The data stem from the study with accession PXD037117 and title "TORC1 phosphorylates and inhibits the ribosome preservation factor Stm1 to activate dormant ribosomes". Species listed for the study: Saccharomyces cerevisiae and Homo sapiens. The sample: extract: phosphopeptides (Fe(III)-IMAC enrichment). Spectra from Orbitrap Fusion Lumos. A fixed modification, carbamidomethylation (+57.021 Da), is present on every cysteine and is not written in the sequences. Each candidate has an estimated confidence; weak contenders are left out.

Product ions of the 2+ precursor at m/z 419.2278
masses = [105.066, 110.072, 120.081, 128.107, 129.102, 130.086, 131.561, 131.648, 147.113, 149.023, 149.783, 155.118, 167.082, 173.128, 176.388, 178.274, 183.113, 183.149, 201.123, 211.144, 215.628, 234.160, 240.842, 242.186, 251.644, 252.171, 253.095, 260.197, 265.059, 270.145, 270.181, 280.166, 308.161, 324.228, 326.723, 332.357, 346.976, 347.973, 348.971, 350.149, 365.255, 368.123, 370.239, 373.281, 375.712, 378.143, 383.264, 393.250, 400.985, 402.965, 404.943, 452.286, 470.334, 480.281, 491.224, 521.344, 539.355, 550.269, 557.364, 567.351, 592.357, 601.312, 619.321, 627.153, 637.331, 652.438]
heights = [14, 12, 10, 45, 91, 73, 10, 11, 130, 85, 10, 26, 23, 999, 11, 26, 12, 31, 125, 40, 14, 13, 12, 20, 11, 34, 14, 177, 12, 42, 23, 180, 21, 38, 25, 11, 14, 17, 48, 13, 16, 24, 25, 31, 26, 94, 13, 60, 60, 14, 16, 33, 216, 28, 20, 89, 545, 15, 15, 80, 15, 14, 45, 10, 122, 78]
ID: SIS[Phospho]PILK
Confidence: 0.99
Mods: phosphorylation on S3
Formula: C35H65N8O13P
Monoisotopic mass: 836.4409 Da
Bonds covered: 6 of 6
Ions assigned:
147.113 → y1
260.197 → y2
373.281 → y3
470.334 → y4
637.331 → y5
375.712 → y6^2
201.123 → b2
368.123 → b3
129.102 → y1-H2O
130.086 → y1-NH3
242.186 → y2-H2O
539.355 → y5-H3PO4
619.321 → y5-H2O
270.181 → y5-H3PO4^2
652.438 → y6-H3PO4
326.723 → y6-H3PO4^2
183.113 → b2-H2O
270.145 → b3-H3PO4
480.281 → b5-H3PO4
173.128 → a2
370.239 → precursor-H3PO4^2
183.149 → int PI-CO
211.144 → int PI
265.059 → int S[Phospho]P
324.228 → int PIL
378.143 → int IS[Phospho]P
491.224 → int IS[Phospho]PI